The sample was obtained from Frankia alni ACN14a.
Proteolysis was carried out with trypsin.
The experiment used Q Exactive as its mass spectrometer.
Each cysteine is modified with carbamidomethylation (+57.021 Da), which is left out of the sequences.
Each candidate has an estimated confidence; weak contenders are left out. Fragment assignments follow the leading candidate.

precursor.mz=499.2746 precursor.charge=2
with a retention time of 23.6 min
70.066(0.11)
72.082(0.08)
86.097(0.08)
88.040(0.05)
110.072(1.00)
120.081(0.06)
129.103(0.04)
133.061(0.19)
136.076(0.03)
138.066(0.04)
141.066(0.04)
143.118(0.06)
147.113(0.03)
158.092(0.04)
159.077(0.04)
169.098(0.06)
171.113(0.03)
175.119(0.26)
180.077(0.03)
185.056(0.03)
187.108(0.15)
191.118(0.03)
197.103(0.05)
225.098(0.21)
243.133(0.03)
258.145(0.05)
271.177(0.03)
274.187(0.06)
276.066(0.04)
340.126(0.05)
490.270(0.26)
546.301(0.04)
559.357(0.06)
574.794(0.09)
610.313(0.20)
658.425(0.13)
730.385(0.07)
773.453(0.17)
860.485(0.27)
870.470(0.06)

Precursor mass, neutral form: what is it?
996.535 Da, i.e. (m/z − 1.00728) × 2.

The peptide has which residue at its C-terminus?
It is arginine (R).

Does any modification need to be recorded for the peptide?
None.

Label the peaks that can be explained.
| m/z | ion |
|---|---|
| 175.119 | y1 |
| 559.357 | y5 |
| 658.425 | y6 |
| 773.453 | y7 |
| 860.485 | y8 |
| 225.098 | b2 |
| 340.126 | b3 |
| 158.092 | y1-NH3 |
| 271.177 | y2-NH3 |
| 197.103 | a2 |
| 490.270 | precursor-H2O++ |
| 143.118 | internal-AV-CO |
| 171.113 | internal-AV |
| 72.082 | Imm-V |
| 86.097 | Imm-L/I |
| 88.040 | Imm-D |
| 110.072 | Imm-H |

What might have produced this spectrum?
HSDVTAVLR
Conf.: near certain

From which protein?
Methyltransferase type 11 domain-containing protein (FRAAL4217, Q0RI13), residues 140 to 148.

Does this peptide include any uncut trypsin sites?
None present.

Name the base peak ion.
At m/z 110.072: Imm-H, corresponding to the immonium ion of histidine.